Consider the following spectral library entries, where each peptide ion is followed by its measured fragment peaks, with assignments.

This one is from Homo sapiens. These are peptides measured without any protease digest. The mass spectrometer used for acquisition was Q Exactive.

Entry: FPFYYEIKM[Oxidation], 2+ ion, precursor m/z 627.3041
1) 120.08   999 imm F
2) 123.50   67
3) 129.10   366
4) 132.10   107
5) 136.06   136
6) 136.08   587 imm Y
7) 147.08   52
8) 150.03   47
9) 152.06   141
10) 152.07   67
11) 165.06   126
12) 166.09   184
13) 173.13   62
14) 177.16   49
15) 182.08   276
16) 183.15   127
17) 185.09   71
18) 201.12   120
19) 208.11   86
20) 211.14   71
21) 214.09   104
22) 217.13   612 a2+
23) 226.12   82
24) 233.17   145
25) 235.02   53
26) 237.09   51
27) 240.10   53
28) 241.09   60
29) 242.19   75 int IK
30) 245.13   352 b2+
31) 249.12   59
32) 261.16   82
33) 276.58   58
34) 277.12   97 y2-NH3+
35) 279.14   66
36) 283.14   146 int FY-CO
37) 293.11   112 int YE
38) 294.15   364 y2+
39) 299.14   76
40) 311.14   66 int FY
41) 319.34   59
42) 331.10   400
43) 349.20   69
44) 407.23   156 y3+
45) 408.19   134 int PFY
46) 440.18   62
47) 456.18   116 int YYE
48) 462.50   69
49) 493.98   270
50) 543.18   82
51) 569.27   80
52) 599.30   165
53) 603.24   156 int FYYE
54) 699.34   343 y5+
55) 700.30   200 int PFYYE
56) 725.29   121
57) 798.40   101 y6-CH4SO+
58) 813.38   163 int PFYYEI
59) 847.37   165 b6+
60) 862.40   384 y6+
61) 930.45   474
62) 945.47   167 y7-CH4SO+
63) 1009.47   266 y7+
64) 1106.52   283 y8+
Confidence: 99%

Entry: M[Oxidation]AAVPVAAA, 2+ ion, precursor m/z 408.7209
1) 120.08   269
2) 121.10   276
3) 123.22   42
4) 129.10   116
5) 131.09   67
6) 132.10   79
7) 136.08   152
8) 141.10   31
9) 143.08   106 y2-H2O+
10) 149.10   652
11) 150.11   887
12) 161.09   409 y2+
13) 165.06   42
14) 166.09   95
15) 167.11   249
16) 169.13   114
17) 175.08   34
18) 182.08   55
19) 184.26   48
20) 185.12   116
21) 191.09   77 a2+
22) 197.13   97
23) 199.11   73
24) 199.18   446
25) 219.08   356 b2+
26) 221.11   42
27) 223.13   171
28) 226.12   62 b3-CH4SO+
29) 227.18   163
30) 232.13   46 y3+
31) 241.14   876
32) 244.13   33
33) 251.05   211
34) 259.15   207
35) 262.12   124 a3+
36) 265.16   48
37) 268.17   156 int AVP
38) 279.16   63
39) 280.21   41
40) 290.12   627 b3+
41) 295.17   51
42) 316.13   128
43) 325.19   59 b4-CH4SO+
44) 339.20   56 int AAVP
45) 344.16   223
46) 361.19   308 a4+
47) 389.19   999 b4+
48) 391.21   84
49) 415.20   108
50) 422.24   105 b5-CH4SO+
51) 486.24   810 b5+
52) 492.89   236
53) 493.28   100
54) 557.27   293
55) 561.30   102
56) 585.31   757 b6+
57) 592.34   138 b7-CH4SO+
58) 628.35   94 a7+
59) 656.35   473 b7+
60) 721.36   71
Confidence: 99%

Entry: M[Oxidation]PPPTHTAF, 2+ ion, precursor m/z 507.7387
1) 120.08   89 imm F
2) 123.35   41
3) 123.35   32
4) 125.07   45
5) 129.06   21
6) 129.10   50
7) 136.08   51
8) 140.48   22
9) 152.06   106
10) 153.07   18
11) 164.63   21
12) 166.05   117
13) 166.09   89 y1+
14) 181.10   161 b2-CH4SO+
15) 207.11   30
16) 211.81   23
17) 213.09   38
18) 217.10   163 a2+
19) 218.07   26
20) 245.10   76 b2+
21) 251.15   26
22) 258.63   36
23) 276.10   30
24) 294.15   39
25) 303.15   63
26) 307.16   32
27) 335.67   47
28) 342.15   53 b3+
29) 348.68   56
30) 357.68   80
31) 376.69   51 y7-H2O++
32) 380.67   80 b7-H2O++
33) 384.19   65
34) 386.20   13
35) 416.20   30 b8-H2O++
36) 418.99   95
37) 420.99   176
38) 434.22   82 y8++
39) 441.10   33
40) 475.23   42 y4+
41) 476.25   22 b5-CH4SO+
42) 493.33   42
43) 493.42   114
44) 587.30   70
45) 605.30   85
46) 606.29   26
47) 613.31   52 b6-CH4SO+
48) 623.30   88
49) 673.33   88 y6+
50) 752.37   96 y7-H2O+
51) 768.30   57
52) 770.38   999 y7+
53) 867.44   79 y8+
54) 868.43   87
55) 918.30   46
56) 950.47   184
Confidence: 90%

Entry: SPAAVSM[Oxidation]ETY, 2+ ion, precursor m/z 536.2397
1) 120.08   115
2) 136.08   171 imm Y
3) 149.04   59
4) 154.07   31
5) 157.10   64 a2+
6) 166.05   37
7) 166.09   42
8) 181.10   80
9) 182.05   81
10) 182.08   167 y1+
11) 185.09   142 b2+
12) 209.09   92
13) 213.09   48
14) 223.06   42
15) 239.09   87
16) 251.15   59
17) 256.13   50 b3+
18) 267.11   32
19) 281.05   92
20) 283.13   46 y2+
21) 293.08   56
22) 299.06   999
23) 327.17   95 b4+
24) 329.10   80
25) 333.10   175
26) 344.98   80
27) 359.03   134
28) 364.12   31
29) 398.24   31 a5+
30) 415.04   318
31) 426.24   80 b5+
32) 492.26   35
33) 495.26   31 b6-H2O+
34) 503.11   68
35) 513.24   100
36) 513.74   202
37) 642.30   74
38) 655.32   48
39) 660.30   43 b7+
40) 706.34   31
41) 721.36   42
42) 722.36   145
43) 730.39   31
44) 732.30   60
45) 759.38   58
46) 770.35   31
47) 771.34   57 b8-H2O+
48) 789.34   64 b8+
49) 793.39   48
50) 844.39   50
51) 845.38   71
52) 857.38   42
53) 858.39   120
54) 862.40   61
55) 888.38   53
56) 889.37   121
57) 920.47   42
58) 966.27   44
59) 966.43   37 y9-H2O+
60) 1008.46   206
61) 1031.55   60
62) 1052.49   49
63) 1070.50   198
64) 1183.65   33
Confidence: 99%

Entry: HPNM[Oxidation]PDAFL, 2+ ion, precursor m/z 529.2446
1) 120.08   918
2) 129.10   492
3) 132.10   197 y1+
4) 136.08   178
5) 140.12   218
6) 141.10   64
7) 156.10   56
8) 165.05   74
9) 166.09   102
10) 169.10   59
11) 171.15   97
12) 182.08   173
13) 183.11   66
14) 200.14   61
15) 201.12   999
16) 211.14   64
17) 213.09   130
18) 213.12   275
19) 226.12   56
20) 229.12   137
21) 235.12   121 b2+
22) 238.12   55
23) 244.13   53
24) 276.15   54
25) 279.17   211 y2+
26) 284.12   127 int PDA
27) 331.10   87
28) 331.15   133 b3-H2O+
29) 377.22   89
30) 397.28   104
31) 398.71   52
32) 416.25   226
33) 432.19   79
34) 478.19   72 b4-H2O+
35) 493.04   146
36) 496.20   265 b4+
37) 508.29   51
38) 518.27   67
39) 531.27   87
40) 602.32   89
41) 640.34   63
42) 642.25   74 int PNM[Oxidation]PDA
43) 663.86   61
44) 673.35   408
45) 690.26   100 b6-H2O+
46) 697.30   70
47) 708.28   170 b6+
48) 713.37   214
49) 715.32   148 b7-CH4SO+
50) 717.35   63
51) 751.32   146 a7+
52) 761.30   335 b7-H2O+
53) 779.31   665 b7+
54) 786.43   84
55) 796.40   72
56) 825.91   60
57) 834.41   85
58) 844.38   75
59) 862.38   132 b8-CH4SO+
60) 898.39   70 a8+
61) 908.37   93 b8-H2O+
62) 926.38   311 b8+
63) 1042.68   53
64) 1222.68   109
Confidence: 99%

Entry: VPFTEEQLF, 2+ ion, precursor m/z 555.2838
1) 120.08   462
2) 129.07   51
3) 136.06   46
4) 166.09   999 y1+
5) 169.13   53 a2+
6) 174.05   43
7) 182.08   47
8) 183.15   51
9) 197.13   109 b2+
10) 201.12   482
11) 211.14   54
12) 213.09   126
13) 215.14   45
14) 217.13   43
15) 229.12   221
16) 231.12   43
17) 240.10   97
18) 241.08   132
19) 245.13   64
20) 258.11   128
21) 271.14   169
22) 277.09   86
23) 277.12   272
24) 279.17   122 y2+
25) 312.16   58
26) 326.17   70
27) 328.17   57 int PFT-H2O
28) 330.17   59
29) 331.10   145
30) 344.15   336
31) 344.19   45 b3+
32) 346.18   47 int PFT
33) 352.12   60
34) 359.16   55
35) 369.14   51 int EEQ-H2O
36) 387.15   54 int EEQ
37) 405.18   73
38) 427.23   50 b4-H2O+
39) 441.20   73
40) 445.25   51 b4+
41) 455.23   60
42) 457.21   67
43) 475.22   93 int PFTE
44) 488.20   89 int TEEQ
45) 493.90   51
46) 540.27   48
47) 558.28   76
48) 574.29   146 b5+
49) 602.29   41
50) 604.26   100 int PFTEE
51) 620.31   60
52) 621.29   72
53) 623.31   101
54) 669.31   44
55) 703.32   303 b6+
56) 714.30   56
57) 720.36   386
58) 722.38   86
59) 732.32   226 int PFTEEQ
60) 813.36   64 b7-H2O+
61) 831.39   543 b7+
62) 845.40   99
63) 899.45   43
64) 944.45   45 b8+
Confidence: 99%